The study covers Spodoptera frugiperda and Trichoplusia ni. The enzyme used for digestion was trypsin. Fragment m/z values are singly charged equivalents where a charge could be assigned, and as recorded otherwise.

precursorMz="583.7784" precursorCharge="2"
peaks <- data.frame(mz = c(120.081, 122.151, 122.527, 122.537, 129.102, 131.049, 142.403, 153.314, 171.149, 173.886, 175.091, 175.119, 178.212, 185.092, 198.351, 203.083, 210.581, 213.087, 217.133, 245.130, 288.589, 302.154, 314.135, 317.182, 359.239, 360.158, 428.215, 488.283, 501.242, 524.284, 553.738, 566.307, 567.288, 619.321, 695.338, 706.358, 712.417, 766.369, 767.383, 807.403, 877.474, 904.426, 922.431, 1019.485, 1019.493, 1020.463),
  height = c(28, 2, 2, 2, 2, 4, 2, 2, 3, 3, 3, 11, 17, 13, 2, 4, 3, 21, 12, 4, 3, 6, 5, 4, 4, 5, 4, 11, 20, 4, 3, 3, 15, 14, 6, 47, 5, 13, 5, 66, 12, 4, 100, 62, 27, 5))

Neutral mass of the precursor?
The neutral mass is 1165.542 Da, from (m/z − 1.00728) × 2.

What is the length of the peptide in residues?
Length: 10 residues.

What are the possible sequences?
FPDTSMEAIR
Est. probability: 99%

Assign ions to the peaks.
120.081 -> immonium F, 175.119 -> y1+, 185.092 -> internal-PD-CO, 213.087 -> internal-PD, 217.133 -> a2+, 245.130 -> b2+, 314.135 -> internal-PDT, 359.239 -> y3+, 360.158 -> b3+, 488.283 -> y4+, 501.242 -> y9-H2O++, 619.321 -> y5+, 706.358 -> y6+, 807.403 -> y7+, 904.426 -> y8-H2O+, 922.431 -> y8+, 1019.485 -> y9+

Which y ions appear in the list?
y1, y3, y4, y5, y6, y7, y8 and y9.

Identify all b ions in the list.
b2 and b3.

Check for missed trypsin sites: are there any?
The peptide contains none.

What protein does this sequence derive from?
Brefeldin A-inhibited guanine nucleotide-exchange protein 1 isoform X1 (LOC118272918, A0A2H1V359, Spodoptera frugiperda), residues 1244 to 1253 (other genes whose proteins hold it: 2).